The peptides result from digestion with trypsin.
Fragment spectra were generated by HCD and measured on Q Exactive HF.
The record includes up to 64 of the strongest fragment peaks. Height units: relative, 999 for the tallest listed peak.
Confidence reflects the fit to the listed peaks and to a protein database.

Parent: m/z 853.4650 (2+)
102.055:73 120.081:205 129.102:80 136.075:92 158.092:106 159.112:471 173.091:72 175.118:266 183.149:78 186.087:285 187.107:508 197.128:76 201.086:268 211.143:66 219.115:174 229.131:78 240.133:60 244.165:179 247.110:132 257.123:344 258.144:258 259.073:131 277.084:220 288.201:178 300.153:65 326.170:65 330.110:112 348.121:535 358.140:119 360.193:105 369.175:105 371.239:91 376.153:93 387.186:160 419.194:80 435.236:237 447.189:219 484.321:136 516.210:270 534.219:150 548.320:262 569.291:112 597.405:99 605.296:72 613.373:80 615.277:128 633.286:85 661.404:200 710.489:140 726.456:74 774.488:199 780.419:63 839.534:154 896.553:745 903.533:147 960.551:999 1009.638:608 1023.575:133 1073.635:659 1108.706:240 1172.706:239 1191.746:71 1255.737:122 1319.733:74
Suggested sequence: SVAEM[Oxidation]VLGELLLM[Oxidation]LR, secure, 99%
Modified residues: oxidation on M5 and oxidation on M13; Chemical formula: C74H132N18O23S2; Precursor error: +0.0 ppm; Matched intensity: 84%; Bonds covered: 13 of 14; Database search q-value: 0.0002; Observed mass: 1704.915 Da; Stretches of unproven order: S1-V2
Marked peaks: 102.055 imm E; 158.092 y1-NH3; 159.112 a2; 173.091 AE-CO internal; 175.118 y1; 187.107 b2; 201.086 AE internal; 219.115 M[Oxidation]V-CO internal; 240.133 b3-H2O; 247.110 M[Oxidation]V internal; 258.144 b3; 259.073 EM[Oxidation]-H2O internal; 277.084 EM[Oxidation] internal; 288.201 y2; 300.153 VAE internal; 330.110 AEM[Oxidation]-H2O internal; 348.121 AEM[Oxidation] internal; 358.140 EM[Oxidation]V-H2O internal; 360.193 M[Oxidation]VL internal; 369.175 b4-H2O; 371.239 y3-CH4SO; 376.153 EM[Oxidation]V internal; 387.186 b4; 435.236 y3; 447.189 VAEM[Oxidation] internal; 484.321 y4-CH4SO; 516.210 b5-H2O; 534.219 b5; 548.320 y4; 569.291 b6-CH4SO; 597.405 y5-CH4SO; 605.296 a6; 615.277 b6-H2O; 633.286 b6; 661.404 y5; 710.489 y6-CH4SO; 774.488 y6; 839.534 y7-CH4SO; 896.553 y8-CH4SO; 903.533 y7; 960.551 y8; 1009.638 y9-CH4SO; 1073.635 y9; 1108.706 y10-CH4SO; 1172.706 y10; 1255.737 y11-CH4SO; 1319.733 y11